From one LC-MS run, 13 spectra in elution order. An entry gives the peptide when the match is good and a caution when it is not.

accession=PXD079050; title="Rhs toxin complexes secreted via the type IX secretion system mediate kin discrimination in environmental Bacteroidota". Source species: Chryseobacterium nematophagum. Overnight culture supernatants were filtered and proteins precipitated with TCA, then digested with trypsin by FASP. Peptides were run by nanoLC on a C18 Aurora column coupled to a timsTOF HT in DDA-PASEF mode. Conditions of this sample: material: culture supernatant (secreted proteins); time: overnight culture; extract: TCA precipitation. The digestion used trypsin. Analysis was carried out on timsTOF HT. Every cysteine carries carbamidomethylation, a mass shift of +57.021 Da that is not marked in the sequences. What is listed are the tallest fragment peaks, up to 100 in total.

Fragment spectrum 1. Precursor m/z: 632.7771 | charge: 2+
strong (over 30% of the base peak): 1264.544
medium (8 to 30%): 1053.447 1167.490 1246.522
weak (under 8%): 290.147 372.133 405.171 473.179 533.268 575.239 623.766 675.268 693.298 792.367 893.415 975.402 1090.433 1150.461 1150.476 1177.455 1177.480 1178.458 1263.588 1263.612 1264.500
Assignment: PNCTVCKDDR
Match probability: 0.99
Annotation: [(290.15, "y2"), (372.13, "b3"), (405.17, "y3"), (473.18, "b4"), (533.27, "y4"), (575.24, "y9-H2O^2"), (623.77, "prec-H2O^2"), (693.30, "y5"), (792.37, "y6"), (893.42, "y7"), (975.40, "b8"), (1053.45, "y8"), (1090.43, "b9"), (1150.46, "y9-NH3"), (1167.49, "y9"), (1264.54, "prec")]

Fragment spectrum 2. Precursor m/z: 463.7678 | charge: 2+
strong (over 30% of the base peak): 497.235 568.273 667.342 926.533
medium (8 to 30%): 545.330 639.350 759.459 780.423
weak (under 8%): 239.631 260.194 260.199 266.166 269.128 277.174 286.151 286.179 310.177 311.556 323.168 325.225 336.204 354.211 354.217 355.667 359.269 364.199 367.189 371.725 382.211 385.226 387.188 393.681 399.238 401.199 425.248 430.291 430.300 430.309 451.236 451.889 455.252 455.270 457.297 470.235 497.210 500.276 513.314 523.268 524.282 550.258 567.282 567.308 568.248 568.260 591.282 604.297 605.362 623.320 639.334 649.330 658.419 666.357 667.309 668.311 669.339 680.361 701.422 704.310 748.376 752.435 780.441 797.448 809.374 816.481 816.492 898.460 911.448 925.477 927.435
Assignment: unidentified

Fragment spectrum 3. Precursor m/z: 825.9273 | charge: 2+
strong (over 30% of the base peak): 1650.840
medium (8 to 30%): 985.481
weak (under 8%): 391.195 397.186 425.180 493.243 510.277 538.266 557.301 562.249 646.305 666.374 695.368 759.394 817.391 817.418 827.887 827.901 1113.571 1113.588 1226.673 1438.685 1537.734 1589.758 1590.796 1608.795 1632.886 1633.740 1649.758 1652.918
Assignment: GGFYLKPEIGYHNR
Match probability: 0.90
Annotation: [(397.19, "a4"), (425.18, "b4"), (493.24, "y8^2"), (538.27, "b5"), (557.30, "y9^2"), (646.31, "y5"), (666.37, "b6"), (695.37, "y11^2"), (759.39, "y6"), (817.42, "prec-NH3^2"), (985.48, "y8"), (1113.59, "y9"), (1226.67, "y10"), (1650.84, "prec")]

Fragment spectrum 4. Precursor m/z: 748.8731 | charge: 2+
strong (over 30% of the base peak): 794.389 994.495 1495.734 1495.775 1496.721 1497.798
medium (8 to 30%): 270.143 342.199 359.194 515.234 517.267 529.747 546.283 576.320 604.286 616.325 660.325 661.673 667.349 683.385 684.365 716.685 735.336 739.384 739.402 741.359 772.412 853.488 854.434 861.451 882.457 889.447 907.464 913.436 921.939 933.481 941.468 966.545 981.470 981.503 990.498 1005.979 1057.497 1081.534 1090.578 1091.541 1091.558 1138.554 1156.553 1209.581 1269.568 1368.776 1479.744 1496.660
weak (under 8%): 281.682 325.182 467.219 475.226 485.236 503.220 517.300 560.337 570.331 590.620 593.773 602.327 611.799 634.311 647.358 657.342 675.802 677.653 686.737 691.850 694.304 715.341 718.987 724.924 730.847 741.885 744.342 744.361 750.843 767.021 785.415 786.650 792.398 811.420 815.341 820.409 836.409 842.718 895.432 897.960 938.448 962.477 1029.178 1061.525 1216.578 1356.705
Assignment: SSLAGSSINYNIN[+0.9840]R
Match probability: 0.45
Close rivals: SSLAGSSINYN[+0.9840]INR (confidence 0.35)
The site of the modification is ambiguous.
Annotation (best match): [(270.14, "b3-H2O"), (359.19, "b4"), (485.24, "b6-H2O"), (517.27, "y4"), (794.39, "y6"), (907.46, "y7"), (962.48, "b10-H2O"), (994.50, "y8"), (1081.53, "y9"), (1138.55, "y10"), (1209.58, "y11")]

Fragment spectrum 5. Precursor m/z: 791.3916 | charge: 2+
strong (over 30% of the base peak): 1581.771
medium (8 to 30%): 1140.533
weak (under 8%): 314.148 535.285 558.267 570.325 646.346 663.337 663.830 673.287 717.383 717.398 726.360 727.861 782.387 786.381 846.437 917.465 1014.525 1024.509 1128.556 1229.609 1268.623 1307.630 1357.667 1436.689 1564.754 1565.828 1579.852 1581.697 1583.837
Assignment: GAQGKPQEIDGYYR
Match probability: 0.90
Annotation: [(314.15, "b4"), (558.27, "y4"), (663.34, "y11^2"), (673.29, "y5"), (782.39, "prec-H2O^2"), (786.38, "y6"), (1024.51, "b10"), (1140.53, "y9"), (1268.62, "y10"), (1307.63, "y11-H2O"), (1436.69, "y12-NH3"), (1581.77, "prec")]

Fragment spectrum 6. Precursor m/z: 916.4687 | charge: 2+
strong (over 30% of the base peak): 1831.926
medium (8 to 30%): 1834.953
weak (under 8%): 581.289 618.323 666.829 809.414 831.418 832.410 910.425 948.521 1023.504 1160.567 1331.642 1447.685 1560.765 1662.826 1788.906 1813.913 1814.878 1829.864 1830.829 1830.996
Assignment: GITIN[+0.9840]TAHIEYETVNR
Match probability: 0.90
Annotation: [(618.32, "y5"), (666.83, "y11^2"), (809.41, "b8"), (910.43, "y7"), (1023.50, "y8"), (1160.57, "y9"), (1447.69, "y12"), (1560.77, "y13"), (1831.93, "prec")]

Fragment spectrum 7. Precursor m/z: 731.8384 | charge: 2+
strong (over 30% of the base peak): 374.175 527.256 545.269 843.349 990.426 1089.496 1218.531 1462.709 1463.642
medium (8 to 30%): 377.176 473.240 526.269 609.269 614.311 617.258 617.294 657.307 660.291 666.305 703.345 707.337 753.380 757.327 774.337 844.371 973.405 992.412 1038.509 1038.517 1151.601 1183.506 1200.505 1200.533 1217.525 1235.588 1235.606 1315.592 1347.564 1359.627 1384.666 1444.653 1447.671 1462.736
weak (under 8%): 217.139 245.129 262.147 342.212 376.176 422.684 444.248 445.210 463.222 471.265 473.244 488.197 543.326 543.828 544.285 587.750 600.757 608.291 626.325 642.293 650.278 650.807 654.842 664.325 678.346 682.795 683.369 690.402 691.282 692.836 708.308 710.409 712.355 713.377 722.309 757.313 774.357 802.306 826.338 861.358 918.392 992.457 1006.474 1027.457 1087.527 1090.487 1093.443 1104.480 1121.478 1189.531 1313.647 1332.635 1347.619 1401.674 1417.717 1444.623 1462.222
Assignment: MIEVFSN[-17.0265]DPANSR
Match probability: 0.40
Close rivals: MIEVFSNDPAN[-17.0265]SR (confidence 0.30)
The site of the modification is ambiguous.
Annotation (best match): [(217.14, "a2"), (245.13, "b2"), (262.15, "y2"), (374.18, "b3"), (473.24, "b4"), (526.27, "y5-H2O"), (527.26, "y5-NH3"), (544.29, "y5"), (600.76, "y11-H2O^2"), (642.29, "y6-NH3"), (657.31, "y12-H2O^2"), (666.31, "y12^2"), (707.34, "b6"), (826.34, "y8-NH3"), (843.35, "y8"), (973.41, "y9-NH3"), (990.43, "y9"), (1089.50, "y10"), (1183.51, "b11-H2O"), (1200.53, "y11-H2O"), (1218.53, "y11")]

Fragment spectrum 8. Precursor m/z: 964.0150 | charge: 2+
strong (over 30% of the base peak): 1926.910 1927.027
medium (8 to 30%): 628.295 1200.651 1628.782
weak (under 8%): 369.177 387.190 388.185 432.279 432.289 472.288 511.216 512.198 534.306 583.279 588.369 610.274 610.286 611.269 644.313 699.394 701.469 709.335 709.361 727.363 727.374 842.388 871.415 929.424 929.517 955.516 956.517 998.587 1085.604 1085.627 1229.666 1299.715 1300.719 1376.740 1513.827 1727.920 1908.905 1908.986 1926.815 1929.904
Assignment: EN[+0.9840]GINVVDSPAEIGVTIAK
Match probability: 0.70
Close rivals: ENGIN[+0.9840]VVDSPAEIGVTIAK (confidence 0.15)
The site of the modification is ambiguous.
Annotation (best match): [(432.28, "y4"), (511.22, "b5-H2O"), (512.20, "b5-NH3"), (534.31, "y11-H2O^2"), (588.37, "y6"), (610.29, "b6-H2O"), (611.27, "b6-NH3"), (628.30, "b6"), (701.47, "y7"), (709.36, "b7-H2O"), (727.36, "b7"), (842.39, "b8"), (929.42, "b9"), (998.59, "y10"), (1085.63, "y11"), (1200.65, "y12"), (1299.72, "y13"), (1300.72, "y13 iso1")]

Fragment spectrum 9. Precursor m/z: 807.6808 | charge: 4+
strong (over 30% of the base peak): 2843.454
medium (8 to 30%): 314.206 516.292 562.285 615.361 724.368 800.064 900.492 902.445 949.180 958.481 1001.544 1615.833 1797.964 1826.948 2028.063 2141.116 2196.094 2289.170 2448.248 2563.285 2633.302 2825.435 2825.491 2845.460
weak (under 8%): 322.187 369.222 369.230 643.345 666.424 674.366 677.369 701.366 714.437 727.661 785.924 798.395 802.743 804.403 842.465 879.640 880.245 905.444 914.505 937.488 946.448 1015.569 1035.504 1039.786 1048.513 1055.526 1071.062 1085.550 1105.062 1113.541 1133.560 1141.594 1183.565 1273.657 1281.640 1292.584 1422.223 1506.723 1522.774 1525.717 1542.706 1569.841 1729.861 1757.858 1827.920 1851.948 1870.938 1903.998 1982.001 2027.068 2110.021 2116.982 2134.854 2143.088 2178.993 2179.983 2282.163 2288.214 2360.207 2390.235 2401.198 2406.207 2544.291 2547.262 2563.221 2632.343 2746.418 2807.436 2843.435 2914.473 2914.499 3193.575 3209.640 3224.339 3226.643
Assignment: LVTAPLAN[+0.9840]GTFNTQDLTLFKDYKLPSSSGK
Match probability: 0.65
Close rivals: LVTAPLANGTFN[+0.9840]TQDLTLFKDYKLPSSSGK (confidence 0.15); LVTAPLANGTFNTQ[+0.9840]DLTLFKDYKLPSSSGK (confidence 0.10)
The site of the modification is ambiguous.
Annotation (best match): [(314.21, "b3"), (562.29, "y6"), (666.42, "b7"), (785.92, "y14^2"), (842.47, "y15^2"), (1281.64, "y23^2"), (1422.22, "y26^2"), (2028.06, "y18"), (2289.17, "y20"), (2390.24, "y21"), (2544.29, "y23-H2O"), (2633.30, "y24"), (2746.42, "y25"), (2825.44, "y26-H2O"), (2843.45, "y26"), (2914.47, "y27")]

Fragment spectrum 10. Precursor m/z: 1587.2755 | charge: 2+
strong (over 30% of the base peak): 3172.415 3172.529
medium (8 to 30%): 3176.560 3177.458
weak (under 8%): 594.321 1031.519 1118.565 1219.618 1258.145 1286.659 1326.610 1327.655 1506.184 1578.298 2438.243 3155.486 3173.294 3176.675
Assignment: FLNVGVNFSNQSIENYVESPGN[+0.9840]GNIMISK via the M+1 peak
Match probability: 0.40
Annotation: [(1031.52, "y10"), (1118.57, "y11"), (3172.53, "prec")]

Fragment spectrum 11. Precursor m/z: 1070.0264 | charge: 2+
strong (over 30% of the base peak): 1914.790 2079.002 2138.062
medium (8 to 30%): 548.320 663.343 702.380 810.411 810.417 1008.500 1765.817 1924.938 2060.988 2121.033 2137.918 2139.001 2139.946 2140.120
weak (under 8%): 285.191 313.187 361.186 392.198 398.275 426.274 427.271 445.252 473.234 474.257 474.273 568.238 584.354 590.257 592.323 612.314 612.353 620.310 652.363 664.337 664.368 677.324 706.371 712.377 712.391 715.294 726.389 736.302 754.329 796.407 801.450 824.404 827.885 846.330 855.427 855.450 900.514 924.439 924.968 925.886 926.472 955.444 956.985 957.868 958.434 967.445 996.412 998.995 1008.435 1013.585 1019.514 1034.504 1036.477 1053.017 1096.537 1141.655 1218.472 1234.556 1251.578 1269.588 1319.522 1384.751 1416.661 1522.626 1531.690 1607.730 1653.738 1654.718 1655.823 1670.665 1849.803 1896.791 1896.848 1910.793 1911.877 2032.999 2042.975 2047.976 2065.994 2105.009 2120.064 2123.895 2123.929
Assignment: TWTSN[+0.9840]YNEGALVVDLIDAR via the M+1 peak
Match probability: 0.25
Close rivals: TWTSNYN[+0.9840]EGALVVDLIDAR via the M+1 peak (confidence 0.15)
Annotation (best match): [(361.19, "y3"), (474.27, "y4"), (702.38, "y6"), (736.30, "b6-H2O"), (801.45, "y7"), (900.51, "y8"), (1013.59, "y9"), (1141.66, "y11"), (1384.75, "y13")]

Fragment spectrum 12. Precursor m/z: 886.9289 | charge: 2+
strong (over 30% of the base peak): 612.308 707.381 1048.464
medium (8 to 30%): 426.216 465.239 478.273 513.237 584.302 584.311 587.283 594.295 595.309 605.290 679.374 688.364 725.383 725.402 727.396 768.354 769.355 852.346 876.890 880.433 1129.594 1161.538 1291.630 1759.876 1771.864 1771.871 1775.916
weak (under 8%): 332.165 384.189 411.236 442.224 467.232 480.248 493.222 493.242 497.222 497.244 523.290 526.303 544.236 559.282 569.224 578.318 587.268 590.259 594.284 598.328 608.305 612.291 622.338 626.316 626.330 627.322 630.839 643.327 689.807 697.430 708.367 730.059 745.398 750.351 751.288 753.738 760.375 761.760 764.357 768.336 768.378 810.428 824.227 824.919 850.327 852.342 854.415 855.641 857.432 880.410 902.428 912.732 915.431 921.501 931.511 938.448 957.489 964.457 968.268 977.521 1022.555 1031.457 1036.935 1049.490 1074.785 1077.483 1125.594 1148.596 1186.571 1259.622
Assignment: FTTYVIPVTGSYYFD
Match probability: 0.85
Annotation: [(332.17, "b3-H2O"), (513.24, "b4"), (584.31, "a5"), (594.30, "b5-H2O"), (605.29, "PVTGSY internal"), (612.31, "b5"), (707.38, "b6-H2O"), (725.38, "b6"), (751.29, "y6"), (852.34, "y7"), (921.50, "b8"), (1022.56, "b9"), (1048.46, "y9"), (1148.60, "b11-H2O"), (1161.54, "y10")]

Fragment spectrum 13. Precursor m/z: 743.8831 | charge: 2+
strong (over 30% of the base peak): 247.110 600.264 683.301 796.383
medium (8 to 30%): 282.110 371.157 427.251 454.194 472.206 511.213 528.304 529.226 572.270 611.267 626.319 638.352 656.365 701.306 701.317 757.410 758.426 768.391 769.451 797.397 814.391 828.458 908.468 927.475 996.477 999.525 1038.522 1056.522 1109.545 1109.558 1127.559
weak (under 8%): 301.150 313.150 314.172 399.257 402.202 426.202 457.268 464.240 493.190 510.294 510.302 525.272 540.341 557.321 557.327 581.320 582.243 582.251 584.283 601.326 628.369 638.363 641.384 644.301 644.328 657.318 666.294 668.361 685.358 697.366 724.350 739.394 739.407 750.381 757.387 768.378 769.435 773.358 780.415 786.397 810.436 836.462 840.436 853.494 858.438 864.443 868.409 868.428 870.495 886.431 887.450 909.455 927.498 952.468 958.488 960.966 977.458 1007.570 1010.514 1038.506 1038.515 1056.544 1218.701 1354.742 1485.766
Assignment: no peptide assigned